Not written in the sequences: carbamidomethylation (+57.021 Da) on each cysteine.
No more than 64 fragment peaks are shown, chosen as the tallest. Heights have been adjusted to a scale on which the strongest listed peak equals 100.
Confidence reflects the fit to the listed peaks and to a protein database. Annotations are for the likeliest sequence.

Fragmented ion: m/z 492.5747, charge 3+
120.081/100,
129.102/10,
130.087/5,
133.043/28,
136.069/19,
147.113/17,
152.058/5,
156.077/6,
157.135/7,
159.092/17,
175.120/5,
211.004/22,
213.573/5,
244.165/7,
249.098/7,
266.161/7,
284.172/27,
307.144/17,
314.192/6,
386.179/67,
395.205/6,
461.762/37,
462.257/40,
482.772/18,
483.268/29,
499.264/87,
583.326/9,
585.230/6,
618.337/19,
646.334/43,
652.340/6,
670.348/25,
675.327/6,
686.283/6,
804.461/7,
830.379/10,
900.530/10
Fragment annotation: y1 +K 147.113, y2 +H 284.172, y5 +GLE 583.326, y6 +S 670.348, y7 +C 830.379, b3 +RND 386.179, b4 +L 499.264, b5 +F 646.334, y1-H2O 129.102, y1-NH3 130.087, y2-H2O 266.161, y3-H2O 395.205, y6-H2O 652.340, a5 618.337, imm(F) 120.081, imm(C(cam)) 133.043
Likeliest peptide: RNDLFCSGLEHK
Probability: 0.99
Mods: only the fixed ones; Calculated monoisotopic mass: 1474.6987 Da; Precursor error: +2.4 ppm; Matched intensity: 62%; Cleavages seen: 7 of 11; Protein match: 3-methylmercaptopropionyl-CoA dehydrogenase (BruAb1_0435, Q57EV3); Protein positions: 243-254; Protein's organism: Brucella abortus; Observed mass: 1474.702 Da; Order taken from the database: R1-D3, G8-E10

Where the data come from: Species of origin: Brucella abortus. Sample conditions: strain: 104-M; material: cells. The proteins underwent trypsin digestion. MS used: Q Exactive.